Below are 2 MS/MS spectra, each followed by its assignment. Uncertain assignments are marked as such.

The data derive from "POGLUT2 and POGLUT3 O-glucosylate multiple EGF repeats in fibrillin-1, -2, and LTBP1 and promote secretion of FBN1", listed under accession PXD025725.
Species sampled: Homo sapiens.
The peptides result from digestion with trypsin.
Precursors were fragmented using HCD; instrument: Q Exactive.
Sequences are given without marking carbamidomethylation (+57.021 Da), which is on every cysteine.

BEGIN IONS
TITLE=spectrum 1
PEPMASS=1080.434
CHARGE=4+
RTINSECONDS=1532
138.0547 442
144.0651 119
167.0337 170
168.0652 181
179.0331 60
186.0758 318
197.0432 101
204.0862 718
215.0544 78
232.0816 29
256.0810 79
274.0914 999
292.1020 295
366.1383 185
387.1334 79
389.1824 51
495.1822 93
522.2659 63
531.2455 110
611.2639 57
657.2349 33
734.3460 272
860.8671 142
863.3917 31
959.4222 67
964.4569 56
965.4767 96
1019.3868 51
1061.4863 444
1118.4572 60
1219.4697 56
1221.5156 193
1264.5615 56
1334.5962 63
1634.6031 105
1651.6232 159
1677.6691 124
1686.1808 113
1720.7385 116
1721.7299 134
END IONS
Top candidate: none found

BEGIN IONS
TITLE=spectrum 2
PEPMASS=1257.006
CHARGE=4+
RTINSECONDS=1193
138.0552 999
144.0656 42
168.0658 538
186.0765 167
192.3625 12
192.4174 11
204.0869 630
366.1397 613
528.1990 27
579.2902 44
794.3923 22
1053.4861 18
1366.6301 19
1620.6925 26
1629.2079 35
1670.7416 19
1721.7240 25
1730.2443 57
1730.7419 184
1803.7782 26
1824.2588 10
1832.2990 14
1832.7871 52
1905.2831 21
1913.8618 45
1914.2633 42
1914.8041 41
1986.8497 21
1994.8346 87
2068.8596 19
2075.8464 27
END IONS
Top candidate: no reliable match